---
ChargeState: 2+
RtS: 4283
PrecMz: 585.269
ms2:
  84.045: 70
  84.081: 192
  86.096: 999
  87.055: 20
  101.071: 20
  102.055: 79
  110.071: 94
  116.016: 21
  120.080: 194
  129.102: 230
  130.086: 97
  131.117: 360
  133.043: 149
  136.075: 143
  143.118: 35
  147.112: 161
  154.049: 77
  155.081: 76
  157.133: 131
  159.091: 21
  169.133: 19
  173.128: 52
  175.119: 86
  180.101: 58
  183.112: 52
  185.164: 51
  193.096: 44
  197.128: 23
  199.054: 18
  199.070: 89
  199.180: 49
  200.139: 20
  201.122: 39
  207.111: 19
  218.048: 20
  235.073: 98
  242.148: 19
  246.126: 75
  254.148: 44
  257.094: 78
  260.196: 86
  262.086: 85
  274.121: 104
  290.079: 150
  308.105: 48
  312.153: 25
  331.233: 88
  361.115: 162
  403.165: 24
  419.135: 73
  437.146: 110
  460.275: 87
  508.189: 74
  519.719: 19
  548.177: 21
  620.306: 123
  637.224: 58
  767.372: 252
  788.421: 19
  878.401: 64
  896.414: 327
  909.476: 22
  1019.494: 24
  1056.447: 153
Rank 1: LC[Carbamidomethyl]EFC[Carbamidomethyl]EALK, confident
Modifications: carbamidomethylation on C2 and carbamidomethylation on C5
Calculated monoisotopic mass: 1168.5257 Da
Explained intensity: 67%
Neutral mass: 1168.523 Da
Fragment annotation: {"E-H2O immonium": 84.045, "K-NH3 immonium": 84.081, "L/I immonium": 86.096, "E immonium": 102.055, "F immonium": 120.080, "y1-H2O": 129.102, "y1-NH3": 130.086, "C(cam) immonium": 133.043, "y1": 147.112, "a2": 246.126, "y2": 260.196, "internal C[Carbamidomethyl]E-CO": 262.086, "b2": 274.121, "internal C[Carbamidomethyl]E": 290.079, "internal FC[Carbamidomethyl]": 308.105, "y3": 331.233, "internal C[Carbamidomethyl]EA": 361.115, "b3": 403.165, "internal C[Carbamidomethyl]EF-H2O": 419.135, "internal C[Carbamidomethyl]EF": 437.146, "y4": 460.275, "y8-H2O++": 519.719, "y5": 620.306, "y6": 767.372, "y7-H2O": 878.401, "y7": 896.414, "y8": 1056.447}

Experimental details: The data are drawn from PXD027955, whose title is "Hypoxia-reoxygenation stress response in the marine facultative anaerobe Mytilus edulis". Organism: Mytilus edulis. Experimental condition: material: digestive gland mitochondria; extract: phosphoprotein enrichment; treatment: hypoxia-reoxygenation (10 min anoxia, 15 min reoxygenation). Proteolysis was carried out with trypsin. Data acquired on Q Exactive.